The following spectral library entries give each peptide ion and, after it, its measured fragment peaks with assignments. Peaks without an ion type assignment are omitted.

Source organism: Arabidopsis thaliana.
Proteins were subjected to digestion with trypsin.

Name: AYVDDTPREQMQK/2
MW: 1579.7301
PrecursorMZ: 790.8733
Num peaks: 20
129.102 501 y1-18
130.085 261 y1-17
136.076 420 imm Y
147.113 455 y1
207.113 965 a2
235.107 999 b2
257.160 216 y2-18
258.145 217 y2-17
334.174 138 b3
566.771 124 y9^2
624.286 143 y10^2
673.816 153 y11^2
782.363 118 p-17^2
916.468 450 y7
1017.511 273 y8
1132.529 246 y9
1175.528 124 b10
1247.570 473 y10
1306.567 297 b11
1346.628 257 y11
Assignment confidence: 0.99

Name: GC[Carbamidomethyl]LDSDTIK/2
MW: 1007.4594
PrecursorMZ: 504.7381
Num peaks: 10
84.081 397 imm K-17
86.097 999 imm L/I
129.102 665 y1-18
130.086 118 y1-17
147.112 303 y1
190.064 209 a2
218.059 577 b2
563.304 116 y5
678.330 344 y6
791.412 373 y7
Assignment confidence: 0.99

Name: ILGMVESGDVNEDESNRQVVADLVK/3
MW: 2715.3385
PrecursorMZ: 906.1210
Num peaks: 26
189.069 122 int(GM)
199.180 999 a2
201.122 172 int(VE-28)
227.175 444 b2
229.118 204 int(VE)
246.180 97 y2
284.196 690 b3
288.136 185 int(GMV)
302.151 179 int(LGM)
328.186 133 int(DLV)
359.263 302 y3
387.241 187 a4
401.220 232 int(LGMV)
415.237 145 b4
474.291 186 y4
644.398 128 y6
858.428 205 y15^2
907.963 170 y16^2
993.989 225 y18^2
994.488 377 y18^2 13C
1028.986 97 y19-17^2
1037.498 649 y19^2
1093.008 167 y20-18^2
1102.020 846 y20^2
1151.560 475 y21^2
1245.591 794 y23^2
Assignment confidence: 0.99